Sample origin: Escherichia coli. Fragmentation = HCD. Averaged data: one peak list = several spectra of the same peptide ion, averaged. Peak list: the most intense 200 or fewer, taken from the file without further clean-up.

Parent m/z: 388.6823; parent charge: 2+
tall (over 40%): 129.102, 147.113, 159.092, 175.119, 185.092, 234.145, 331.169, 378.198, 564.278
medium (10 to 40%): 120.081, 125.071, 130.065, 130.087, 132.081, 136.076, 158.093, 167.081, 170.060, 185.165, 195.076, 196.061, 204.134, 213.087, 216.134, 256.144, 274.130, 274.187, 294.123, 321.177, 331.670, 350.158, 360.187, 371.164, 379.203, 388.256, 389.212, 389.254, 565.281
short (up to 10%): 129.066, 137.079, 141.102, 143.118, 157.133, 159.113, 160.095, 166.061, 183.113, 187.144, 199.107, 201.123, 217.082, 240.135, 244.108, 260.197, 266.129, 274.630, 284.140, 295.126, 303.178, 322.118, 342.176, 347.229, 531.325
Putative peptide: DPWGSSK 0.99
Formula: C34H49N9O12 | Explained intensity: 61% | Protein: Modulator of FtsH protease HflK (hflK, P0ABC7) | Residues: 14-20 | Taxon: Escherichia coli | Stretches of unproven order: none
Assignments: 129.102 is y1-H2O, 130.087 is y1-NH3, 147.113 is y1, 159.092 is Imm-W, 160.095 is Imm-W iso1, 185.092 is a2, 195.076 is b2-H2O, 213.087 is b2, 216.134 is y2-H2O, 234.145 is y2, 244.108 is int(WG), 256.144 is int(PW-CO), 274.130 is y5-NH3^2+, 274.630 is y5-NH3^2+ iso1, 284.140 is int(PW), 321.177 is y3, 331.169 is y6^2+, 331.670 is y6^2+ iso1, 360.187 is y4-H2O, 378.198 is y4, 379.203 is y4 iso1, 564.278 is y5, 565.281 is y5 iso1